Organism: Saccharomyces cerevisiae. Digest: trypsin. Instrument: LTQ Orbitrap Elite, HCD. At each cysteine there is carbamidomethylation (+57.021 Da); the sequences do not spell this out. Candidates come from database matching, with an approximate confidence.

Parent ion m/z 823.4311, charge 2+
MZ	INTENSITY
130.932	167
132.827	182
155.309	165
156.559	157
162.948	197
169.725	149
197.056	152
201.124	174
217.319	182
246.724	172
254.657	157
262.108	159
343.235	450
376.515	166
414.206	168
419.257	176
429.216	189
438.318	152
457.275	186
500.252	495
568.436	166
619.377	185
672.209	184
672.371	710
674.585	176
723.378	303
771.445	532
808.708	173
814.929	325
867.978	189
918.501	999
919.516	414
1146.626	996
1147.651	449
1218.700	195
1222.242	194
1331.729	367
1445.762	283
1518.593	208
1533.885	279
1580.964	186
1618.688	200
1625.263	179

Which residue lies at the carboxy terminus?
Lysine, i.e. K.

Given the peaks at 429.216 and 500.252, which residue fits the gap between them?
It works out to 71.036, which fits alanine (A) (residue mass 71.037).

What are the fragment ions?
b2	201.12
y3	343.24
b4	429.22
y4	457.28
b5	500.25
y6	672.37
y12^2	723.38
y7	771.45
precursor-NH3^2	814.93
y8	918.50
y9	1146.63
y11	1331.73
y12	1445.76

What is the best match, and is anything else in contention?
{"SLNNAK[+100.0160]FVNTNPVK": 0.99}

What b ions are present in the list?
b2, b4 and b5.

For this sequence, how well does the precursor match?
The calculated value is m/z 823.4308, and the resulting error is +0.3 ppm.

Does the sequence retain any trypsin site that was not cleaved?
It has none.

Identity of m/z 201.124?
That peak, m/z 201.124, is b2: the first 2 residues (SL), charge 1+.